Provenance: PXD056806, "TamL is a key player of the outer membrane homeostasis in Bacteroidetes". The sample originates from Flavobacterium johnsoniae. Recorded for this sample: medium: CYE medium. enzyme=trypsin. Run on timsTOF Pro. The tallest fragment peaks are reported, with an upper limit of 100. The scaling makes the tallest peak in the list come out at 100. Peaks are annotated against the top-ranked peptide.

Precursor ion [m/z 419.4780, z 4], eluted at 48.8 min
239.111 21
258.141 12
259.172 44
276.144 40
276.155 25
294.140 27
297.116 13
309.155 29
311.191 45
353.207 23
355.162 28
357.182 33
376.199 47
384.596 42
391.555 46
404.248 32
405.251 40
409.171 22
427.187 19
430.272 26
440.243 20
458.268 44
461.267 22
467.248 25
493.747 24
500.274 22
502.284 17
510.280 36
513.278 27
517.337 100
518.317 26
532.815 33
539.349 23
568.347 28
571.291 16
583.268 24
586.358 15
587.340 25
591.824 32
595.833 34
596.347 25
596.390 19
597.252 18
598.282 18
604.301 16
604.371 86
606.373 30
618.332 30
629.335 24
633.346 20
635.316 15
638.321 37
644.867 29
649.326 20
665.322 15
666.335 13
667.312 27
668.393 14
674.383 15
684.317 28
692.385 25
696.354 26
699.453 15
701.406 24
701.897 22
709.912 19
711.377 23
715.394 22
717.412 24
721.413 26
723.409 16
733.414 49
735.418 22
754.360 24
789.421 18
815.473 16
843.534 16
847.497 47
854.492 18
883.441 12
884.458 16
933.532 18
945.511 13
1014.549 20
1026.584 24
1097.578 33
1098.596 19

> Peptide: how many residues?
15 residues.

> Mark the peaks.
258.141: y2-H2O | 259.172: y4^2 | 276.155: y2 | 404.248: y3 | 458.268: y8-H2O^2 | 467.248: b13^3 | 517.337: y4 | 586.358: y5-H2O | 587.340: y5-NH3 | 595.833: y10^2 | 597.252: b6-NH3 | 604.371: y5 | 715.394: y6-H2O | 733.414: y6 | 933.532: y8

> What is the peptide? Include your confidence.
GAENLEKSLESLKEK [0.99]

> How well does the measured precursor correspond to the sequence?
Against the calculated m/z of 419.4782, the error is -0.4 ppm.

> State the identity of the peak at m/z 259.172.
m/z 259.172 = y4^2; the last 4 residues (LKEK), charge 2+.